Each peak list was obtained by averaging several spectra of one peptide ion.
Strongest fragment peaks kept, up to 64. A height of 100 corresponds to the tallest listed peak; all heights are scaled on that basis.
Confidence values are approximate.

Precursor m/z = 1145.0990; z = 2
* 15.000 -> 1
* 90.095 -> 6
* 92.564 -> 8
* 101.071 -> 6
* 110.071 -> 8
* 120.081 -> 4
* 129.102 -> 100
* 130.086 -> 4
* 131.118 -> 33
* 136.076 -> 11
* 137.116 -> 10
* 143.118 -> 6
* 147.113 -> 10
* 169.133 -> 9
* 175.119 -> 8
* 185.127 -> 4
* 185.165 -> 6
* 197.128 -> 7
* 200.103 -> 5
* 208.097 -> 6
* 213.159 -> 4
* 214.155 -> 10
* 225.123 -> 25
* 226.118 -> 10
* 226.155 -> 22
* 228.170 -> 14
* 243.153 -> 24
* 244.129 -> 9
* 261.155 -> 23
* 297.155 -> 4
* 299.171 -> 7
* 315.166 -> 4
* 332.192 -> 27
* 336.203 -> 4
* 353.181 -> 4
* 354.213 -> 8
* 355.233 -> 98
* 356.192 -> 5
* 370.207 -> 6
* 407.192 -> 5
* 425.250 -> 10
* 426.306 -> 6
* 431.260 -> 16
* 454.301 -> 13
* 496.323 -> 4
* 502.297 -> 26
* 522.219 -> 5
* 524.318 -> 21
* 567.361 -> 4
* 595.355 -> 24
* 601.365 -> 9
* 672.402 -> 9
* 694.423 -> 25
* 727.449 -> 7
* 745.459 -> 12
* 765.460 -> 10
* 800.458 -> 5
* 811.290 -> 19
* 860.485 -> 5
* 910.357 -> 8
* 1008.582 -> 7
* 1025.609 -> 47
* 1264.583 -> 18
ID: LQIVKYDDACDPKQAVAVANK [confident, 99%]
Explained intensity: 74%; Protein match: Leu/Ile/Val-binding protein (livJ, P0AD96); Protein positions: 67-87; Order taken from the database: L1-I3, K5-Y6, D8-D11, P12-K13
Assigned peaks: y1 147.11, y2 261.16, y3 332.19, y4 431.26, y5 502.30, y6 601.37, y7 672.40, y8 800.46, y10 1025.61, b3 355.23, b4 454.30, b6 745.46, b7 860.49, b11 1264.58, y1-H2O 129.10, y1-NH3 130.09, y2-NH3 244.13, y3-NH3 315.17, y10-NH3 1008.58, b2-NH3 225.12, b6-H2O 727.45, a2 214.16, a4 426.31, IV-CO internal 185.17, QA internal 200.10, IV internal 213.16, PK internal 226.16, VK internal 228.17, QAV internal 299.17, PKQ internal 354.21, AVAN internal 356.19, QAVA internal 370.21, KYD internal 407.19, PKQA internal 425.25, KYDD internal 522.22, PKQAV internal 524.32, PKQAVA internal 595.36, imm. Q 101.07, imm. Y 136.08

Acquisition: organism=Escherichia coli. Which fragmentation method? HCD.